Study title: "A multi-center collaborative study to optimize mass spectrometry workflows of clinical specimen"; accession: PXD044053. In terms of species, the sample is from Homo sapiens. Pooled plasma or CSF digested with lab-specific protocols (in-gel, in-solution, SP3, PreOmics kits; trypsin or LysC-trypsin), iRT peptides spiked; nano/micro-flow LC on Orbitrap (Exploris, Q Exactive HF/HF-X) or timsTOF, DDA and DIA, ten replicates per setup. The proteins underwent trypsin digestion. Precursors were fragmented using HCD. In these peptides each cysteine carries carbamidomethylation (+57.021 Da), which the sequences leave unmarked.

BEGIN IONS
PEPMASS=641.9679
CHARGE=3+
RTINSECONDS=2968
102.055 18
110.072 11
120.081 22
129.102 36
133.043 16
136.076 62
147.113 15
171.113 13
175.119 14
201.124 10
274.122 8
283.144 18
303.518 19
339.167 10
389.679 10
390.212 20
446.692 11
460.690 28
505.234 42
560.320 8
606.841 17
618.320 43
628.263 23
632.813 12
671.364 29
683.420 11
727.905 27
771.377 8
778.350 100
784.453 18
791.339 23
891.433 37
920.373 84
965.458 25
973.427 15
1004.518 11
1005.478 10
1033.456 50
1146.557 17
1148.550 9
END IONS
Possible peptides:
1) [+42.0106]-ADRDQYELLCLDNTR (confidence 0.55)
Observed mass: 1922.882 Da
Assigned peaks:
E immonium	102.055
C(cam) immonium	133.043
Y immonium	136.076
y1	175.119
internal LC	274.122
y6(2+)	389.679
y3	390.212
b7(2+)	460.690
y4	505.234
y5	618.320
b5	628.263
y6	778.350
b6	791.339
y7	891.433
b7	920.373
y8	1004.518
b8	1033.456